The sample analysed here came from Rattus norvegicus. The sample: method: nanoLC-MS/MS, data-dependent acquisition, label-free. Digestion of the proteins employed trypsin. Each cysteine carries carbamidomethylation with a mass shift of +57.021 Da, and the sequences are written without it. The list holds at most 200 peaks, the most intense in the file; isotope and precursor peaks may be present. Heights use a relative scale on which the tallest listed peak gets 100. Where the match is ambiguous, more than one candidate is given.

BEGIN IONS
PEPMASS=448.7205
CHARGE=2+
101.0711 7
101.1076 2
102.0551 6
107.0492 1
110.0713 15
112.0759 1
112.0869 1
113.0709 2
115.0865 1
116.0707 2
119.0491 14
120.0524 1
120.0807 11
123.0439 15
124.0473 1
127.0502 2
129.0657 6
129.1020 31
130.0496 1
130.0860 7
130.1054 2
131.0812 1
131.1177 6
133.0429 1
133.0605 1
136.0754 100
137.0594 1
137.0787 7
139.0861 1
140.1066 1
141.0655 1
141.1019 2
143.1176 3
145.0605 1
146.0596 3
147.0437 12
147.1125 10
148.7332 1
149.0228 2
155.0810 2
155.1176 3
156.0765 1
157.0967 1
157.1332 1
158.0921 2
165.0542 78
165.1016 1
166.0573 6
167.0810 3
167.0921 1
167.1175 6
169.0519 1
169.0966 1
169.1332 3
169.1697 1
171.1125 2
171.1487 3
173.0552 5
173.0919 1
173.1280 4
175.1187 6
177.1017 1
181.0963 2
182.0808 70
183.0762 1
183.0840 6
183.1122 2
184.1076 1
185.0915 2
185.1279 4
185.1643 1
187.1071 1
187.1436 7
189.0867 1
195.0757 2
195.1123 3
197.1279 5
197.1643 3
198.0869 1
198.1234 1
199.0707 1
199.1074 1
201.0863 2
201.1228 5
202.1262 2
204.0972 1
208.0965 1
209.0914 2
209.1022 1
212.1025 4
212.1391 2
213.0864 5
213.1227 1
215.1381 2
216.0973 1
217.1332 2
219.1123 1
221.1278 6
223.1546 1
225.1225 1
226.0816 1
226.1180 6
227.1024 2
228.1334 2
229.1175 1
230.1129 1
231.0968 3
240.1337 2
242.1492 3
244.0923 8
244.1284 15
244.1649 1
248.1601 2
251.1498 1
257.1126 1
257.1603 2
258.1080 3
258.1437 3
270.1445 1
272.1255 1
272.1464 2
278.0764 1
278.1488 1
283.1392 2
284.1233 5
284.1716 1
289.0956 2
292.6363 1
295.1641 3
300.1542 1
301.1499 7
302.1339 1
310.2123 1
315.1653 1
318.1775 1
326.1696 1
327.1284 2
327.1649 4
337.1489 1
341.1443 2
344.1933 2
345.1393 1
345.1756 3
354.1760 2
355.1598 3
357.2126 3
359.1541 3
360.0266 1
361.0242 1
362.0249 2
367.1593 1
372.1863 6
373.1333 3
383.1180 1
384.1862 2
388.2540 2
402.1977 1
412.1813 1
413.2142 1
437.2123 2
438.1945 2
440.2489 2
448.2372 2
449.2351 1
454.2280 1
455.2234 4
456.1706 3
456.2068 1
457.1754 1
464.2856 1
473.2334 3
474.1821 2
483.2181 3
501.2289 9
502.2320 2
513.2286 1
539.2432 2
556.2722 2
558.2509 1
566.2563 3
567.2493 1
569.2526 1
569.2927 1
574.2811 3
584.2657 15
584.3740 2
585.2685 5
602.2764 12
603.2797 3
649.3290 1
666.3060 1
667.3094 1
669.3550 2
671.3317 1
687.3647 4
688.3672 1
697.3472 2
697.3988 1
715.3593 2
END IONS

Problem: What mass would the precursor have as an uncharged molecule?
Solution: 895.426 Da = 2 × (m/z − 1.00728).

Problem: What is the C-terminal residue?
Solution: Tyrosine, written Y.

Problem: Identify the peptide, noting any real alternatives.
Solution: KDGAETLY
Reliability: confident
Next best: nothing close

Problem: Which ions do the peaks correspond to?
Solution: 182.08 -> y1, 295.16 -> y2, 244.13 -> b2, 301.15 -> b3, 372.19 -> b4, 501.23 -> b5, 602.28 -> b6, 715.36 -> b7, 226.12 -> b2-H2O, 227.10 -> b2-NH3, 283.14 -> b3-H2O, 284.12 -> b3-NH3, 354.18 -> b4-H2O, 355.16 -> b4-NH3, 483.22 -> b5-H2O, 584.27 -> b6-H2O, 292.64 -> b6-H2O^2, 697.35 -> b7-H2O, 101.11 -> a1, 344.19 -> a4, 473.23 -> a5, 574.28 -> a6, 687.36 -> a7, 244.09 -> internal DGA, 258.11 -> internal GAE, 302.13 -> internal AET, 359.15 -> internal GAET, 373.13 -> internal DGAE, 102.06 -> imm(E), 136.08 -> imm(Y), 137.08 -> imm(Y) isotope, 183.08 -> y1 isotope, 502.23 -> b5 isotope, 585.27 -> b6-H2O isotope, 603.28 -> b6 isotope, 688.37 -> a7 isotope

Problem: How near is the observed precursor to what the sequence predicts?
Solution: Since the calculated m/z is 448.7216, the error works out to -2.5 ppm.

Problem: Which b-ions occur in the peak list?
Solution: b2, b3, b4, b5, b6 and b7.

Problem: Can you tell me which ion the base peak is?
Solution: m/z 136.0754 = imm(Y); the immonium ion of tyrosine.